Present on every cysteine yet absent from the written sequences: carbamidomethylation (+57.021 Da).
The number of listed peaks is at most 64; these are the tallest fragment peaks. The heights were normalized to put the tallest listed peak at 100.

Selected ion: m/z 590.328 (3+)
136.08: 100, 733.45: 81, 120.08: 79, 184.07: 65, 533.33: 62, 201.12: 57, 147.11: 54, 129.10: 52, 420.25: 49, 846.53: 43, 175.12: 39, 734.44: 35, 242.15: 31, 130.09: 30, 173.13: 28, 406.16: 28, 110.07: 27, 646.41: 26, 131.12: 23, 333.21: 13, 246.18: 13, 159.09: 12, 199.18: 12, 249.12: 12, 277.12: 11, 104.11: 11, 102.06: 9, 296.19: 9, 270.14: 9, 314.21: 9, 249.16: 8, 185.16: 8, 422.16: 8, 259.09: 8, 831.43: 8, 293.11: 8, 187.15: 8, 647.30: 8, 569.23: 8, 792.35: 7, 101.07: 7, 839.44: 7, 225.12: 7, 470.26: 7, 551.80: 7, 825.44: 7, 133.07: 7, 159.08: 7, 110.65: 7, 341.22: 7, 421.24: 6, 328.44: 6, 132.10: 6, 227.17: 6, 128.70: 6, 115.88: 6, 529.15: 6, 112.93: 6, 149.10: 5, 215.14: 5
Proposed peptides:
* LQFEEYLLSLISSVK (confidence 99%)
PTMs: none; Elemental formula: C83H133N17O25; Monoisotopic mass: 1767.9659 Da; Bond coverage: 10 of 14; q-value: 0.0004; Residues the ladder does not order: L1-Q2, F3-E5, Y6-L7
Fragment annotation:
ion	m/z
y1	147.11
y2	246.18
y3	333.21
y4	420.25
y5	533.33
y6	646.41
y7	733.45
y8	846.53
b2	242.15
b5	647.30
y1-H2O	129.10
y1-NH3	130.09
b2-NH3	225.12
b6-H2O	792.35
internal LS-CO	173.13
internal LL-CO	199.18
internal LS	201.12
internal LL	227.17
internal FE-CO	249.12
internal EE	259.09
internal FE	277.12
internal EY	293.11
internal LLS	314.21
internal FEE	406.16
internal EEY	422.16
internal FEEY	569.23
Q immonium	101.07
E immonium	102.06
F immonium	120.08
Y immonium	136.08

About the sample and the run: The material is from Neurospora crassa. Conditions of this sample: strain: FGSC 2489; genotype: wild type; medium: Vogel's salts, pre-grown on 2% sucrose; treatment: glucomannodextrins; dose: 2 mM; time: 2 minute. Cleavage enzyme: trypsin. For these measurements the instrument was Q Exactive.